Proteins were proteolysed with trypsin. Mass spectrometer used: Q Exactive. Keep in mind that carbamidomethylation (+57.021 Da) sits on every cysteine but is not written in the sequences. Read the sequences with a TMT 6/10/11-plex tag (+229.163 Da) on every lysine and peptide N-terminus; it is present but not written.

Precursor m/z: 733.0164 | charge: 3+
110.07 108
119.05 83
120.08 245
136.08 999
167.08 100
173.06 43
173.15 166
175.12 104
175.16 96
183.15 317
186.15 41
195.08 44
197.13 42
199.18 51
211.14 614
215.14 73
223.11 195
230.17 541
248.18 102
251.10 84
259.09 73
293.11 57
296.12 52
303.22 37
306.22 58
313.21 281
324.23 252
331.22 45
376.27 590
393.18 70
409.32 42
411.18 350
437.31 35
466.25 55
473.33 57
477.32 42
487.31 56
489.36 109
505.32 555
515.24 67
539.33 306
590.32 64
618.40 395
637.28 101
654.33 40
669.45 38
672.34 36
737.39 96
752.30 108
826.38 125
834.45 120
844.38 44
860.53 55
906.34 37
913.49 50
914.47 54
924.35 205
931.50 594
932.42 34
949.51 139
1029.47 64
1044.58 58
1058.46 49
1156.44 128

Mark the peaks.
y1 +K = 376.27, y2 +E = 505.32, y3 +I = 618.40, y5 +EI = 860.53, b1 +T(ph) = 411.18, b3 +PE = 637.28, b4 +D = 752.30, b6 +GD = 924.35, y2-H2O = 487.31, b4-H3PO4 = 654.33, b6-H3PO4 = 826.38, b6-H2O = 906.34, b8-H2O = 1156.44, immonium Y = 136.08, intact tag = 230.17

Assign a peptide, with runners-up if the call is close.
T(ph)PEDGDYSYEIIEK, probability 99%

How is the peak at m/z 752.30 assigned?
The ion observed at m/z 752.30 is b4. It represents the first 4 residues (TPED), charge 1+.